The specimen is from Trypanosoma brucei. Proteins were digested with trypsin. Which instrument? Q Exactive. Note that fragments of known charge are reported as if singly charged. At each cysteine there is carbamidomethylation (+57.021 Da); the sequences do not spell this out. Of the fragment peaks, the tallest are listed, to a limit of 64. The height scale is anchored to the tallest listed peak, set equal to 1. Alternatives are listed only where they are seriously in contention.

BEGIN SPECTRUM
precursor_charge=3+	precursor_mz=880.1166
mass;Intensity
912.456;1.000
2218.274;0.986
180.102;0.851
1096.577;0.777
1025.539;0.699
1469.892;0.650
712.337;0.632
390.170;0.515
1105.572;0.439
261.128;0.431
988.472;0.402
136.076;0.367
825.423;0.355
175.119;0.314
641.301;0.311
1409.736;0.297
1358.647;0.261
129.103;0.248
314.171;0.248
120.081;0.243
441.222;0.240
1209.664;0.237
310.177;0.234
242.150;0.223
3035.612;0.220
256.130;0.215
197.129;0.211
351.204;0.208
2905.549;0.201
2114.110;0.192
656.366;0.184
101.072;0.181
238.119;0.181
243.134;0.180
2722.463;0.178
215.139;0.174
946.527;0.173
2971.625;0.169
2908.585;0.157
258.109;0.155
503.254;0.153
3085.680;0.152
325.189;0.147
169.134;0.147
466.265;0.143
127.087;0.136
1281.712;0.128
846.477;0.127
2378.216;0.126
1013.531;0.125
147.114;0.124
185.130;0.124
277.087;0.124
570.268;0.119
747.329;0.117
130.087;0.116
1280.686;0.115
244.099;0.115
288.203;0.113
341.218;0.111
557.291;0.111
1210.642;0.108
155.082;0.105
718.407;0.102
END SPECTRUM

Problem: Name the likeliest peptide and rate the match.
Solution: LM(ox)ELEDLQLQEALALSIAAEHER (very strong, 99%)

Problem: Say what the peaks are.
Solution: 912.456 (y8), 1096.577 (y10), 1025.539 (y9), 712.337 (y6), 390.170 (b3), 261.128 (b2), 988.472 (b8), 825.423 (y7), 175.119 (y1), 641.301 (y5), 1409.736 (y13), 1358.647 (b11), 314.171 (int EAL), 441.222 (y3), 1209.664 (y11), 242.150 (int LQ), 197.129 (b2-CH4SO), 101.072 (immonium Q), 243.134 (int EL), 215.139 (int EL-CO), 946.527 (y17++), 258.109 (int QE), 503.254 (b4), 2378.216 (y21), 185.130 (int AL), 277.087 (int M(ox)E), 570.268 (y4), 747.329 (b6), 1280.686 (y12)